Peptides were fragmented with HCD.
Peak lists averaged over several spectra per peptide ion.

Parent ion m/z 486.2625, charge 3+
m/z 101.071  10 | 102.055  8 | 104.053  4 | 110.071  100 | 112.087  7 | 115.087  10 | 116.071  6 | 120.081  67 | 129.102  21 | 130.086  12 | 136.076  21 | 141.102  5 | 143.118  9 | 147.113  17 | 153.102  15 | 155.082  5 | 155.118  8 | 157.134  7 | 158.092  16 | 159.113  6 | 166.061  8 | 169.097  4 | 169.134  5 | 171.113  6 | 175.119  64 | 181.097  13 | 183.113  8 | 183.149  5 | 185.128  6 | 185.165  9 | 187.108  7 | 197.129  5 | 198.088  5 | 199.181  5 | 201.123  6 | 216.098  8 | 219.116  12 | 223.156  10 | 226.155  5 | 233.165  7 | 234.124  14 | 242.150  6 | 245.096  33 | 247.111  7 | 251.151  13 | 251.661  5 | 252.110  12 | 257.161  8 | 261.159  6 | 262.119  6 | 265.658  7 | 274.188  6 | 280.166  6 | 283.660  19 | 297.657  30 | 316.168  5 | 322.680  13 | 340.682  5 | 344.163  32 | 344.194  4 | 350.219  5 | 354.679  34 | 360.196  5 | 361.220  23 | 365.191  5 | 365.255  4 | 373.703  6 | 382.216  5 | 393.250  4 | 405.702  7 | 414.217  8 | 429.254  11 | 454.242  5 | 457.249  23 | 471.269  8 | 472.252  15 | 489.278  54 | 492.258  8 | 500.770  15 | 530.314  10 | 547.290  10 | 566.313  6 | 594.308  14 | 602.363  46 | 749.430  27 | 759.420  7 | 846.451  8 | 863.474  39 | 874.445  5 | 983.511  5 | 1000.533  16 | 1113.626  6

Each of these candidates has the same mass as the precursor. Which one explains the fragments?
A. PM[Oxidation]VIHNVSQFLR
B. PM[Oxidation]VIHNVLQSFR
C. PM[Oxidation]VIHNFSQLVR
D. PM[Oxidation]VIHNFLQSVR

It is D, PM[Oxidation]VIHNFLQSVR.

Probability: 0.99
Fragment ions: 101.071 immonium Q | 104.053 immonium M | 110.071 immonium H | 112.087 immonium R-17 | 120.081 immonium F | 158.092 y1-17 | 159.113 int(SV-28) | 169.097 int(SV-18) | 175.119 y1 | 181.097 b2-64 | 187.108 int(SV) | 198.088 int(QS-18) | 216.098 int(QS) | 219.116 int(M[Oxidation]V-28) | 223.156 int(IH-28) | 233.165 int(FL-28) | 234.124 int(NF-28) | 242.150 int(LQ) | 245.096 b2 | 247.111 int(M[Oxidation]V) | 251.151 int(IH) | 252.110 int(HN) | 257.161 y2-17 | 261.159 int(FL) | 262.119 int(NF) | 274.188 y2 | 280.166 b3-64 | 297.657 b5(2+) | 316.168 a3 | 344.163 b3 | 344.194 y3-17 | 350.219 int(VIH) | 354.679 b6(2+) | 360.196 int(M[Oxidation]VI) | 361.220 y3 | 365.191 int(IHN) | 393.250 b4-64 | 429.254 a4 | 457.249 b4 | 471.269 y4-18 | 472.252 y4-17 | 489.278 y4 | 492.258 y8-17(2+) | 500.770 y8(2+) | 530.314 b5-64 | 566.313 a5 | 594.308 b5 | 602.363 y5 | 749.430 y6 | 846.451 y7-17 | 863.474 y7 | 983.511 y8-17 | 1000.533 y8 | 1113.626 y9